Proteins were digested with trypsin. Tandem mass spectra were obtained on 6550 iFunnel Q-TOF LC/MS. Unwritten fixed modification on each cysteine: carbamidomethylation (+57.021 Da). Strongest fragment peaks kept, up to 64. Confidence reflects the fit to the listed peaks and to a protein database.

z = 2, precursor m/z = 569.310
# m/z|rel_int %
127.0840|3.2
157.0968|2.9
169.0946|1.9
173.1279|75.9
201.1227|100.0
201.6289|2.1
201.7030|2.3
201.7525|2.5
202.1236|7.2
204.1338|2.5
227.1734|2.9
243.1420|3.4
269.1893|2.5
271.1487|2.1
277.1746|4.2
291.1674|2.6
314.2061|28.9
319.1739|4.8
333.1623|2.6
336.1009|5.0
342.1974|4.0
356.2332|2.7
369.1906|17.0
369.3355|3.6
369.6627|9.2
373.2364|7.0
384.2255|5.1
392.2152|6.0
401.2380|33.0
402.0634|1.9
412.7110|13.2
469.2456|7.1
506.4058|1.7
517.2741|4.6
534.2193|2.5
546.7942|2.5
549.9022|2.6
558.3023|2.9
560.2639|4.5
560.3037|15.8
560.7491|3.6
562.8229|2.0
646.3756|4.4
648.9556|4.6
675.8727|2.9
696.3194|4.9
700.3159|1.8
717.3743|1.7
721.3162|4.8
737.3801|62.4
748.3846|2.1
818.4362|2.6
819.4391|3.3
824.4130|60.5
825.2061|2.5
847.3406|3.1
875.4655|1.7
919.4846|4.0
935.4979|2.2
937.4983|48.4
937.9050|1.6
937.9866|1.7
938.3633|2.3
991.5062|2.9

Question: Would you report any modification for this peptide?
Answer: None.

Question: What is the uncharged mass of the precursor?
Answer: 1136.605 Da, which is the difference m/z − 1.00728 multiplied by 2.

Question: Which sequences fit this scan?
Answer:
1) SLLSPTFTSGK (99%)

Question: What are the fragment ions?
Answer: 204.1338 = y2, 291.1674 = y3, 392.2152 = y4, 737.3801 = y7, 369.1906 = y7++, 824.4130 = y8, 412.7110 = y8++, 937.4983 = y9, 201.1227 = b2, 314.2061 = b3, 401.2380 = b4, 991.5062 = b10, 919.4846 = y9-H2O, 173.1279 = a2, 560.3037 = p-H2O++, 227.1734 = internal-LL

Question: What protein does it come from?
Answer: Cytochrome P450 3A4 (CYP3A4, P08684), residues 131 to 141; the same sequence is also encoded elsewhere (other genes: 2).

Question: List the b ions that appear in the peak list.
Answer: b2, b3, b4 and b10.

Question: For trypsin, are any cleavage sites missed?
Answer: Count: 0.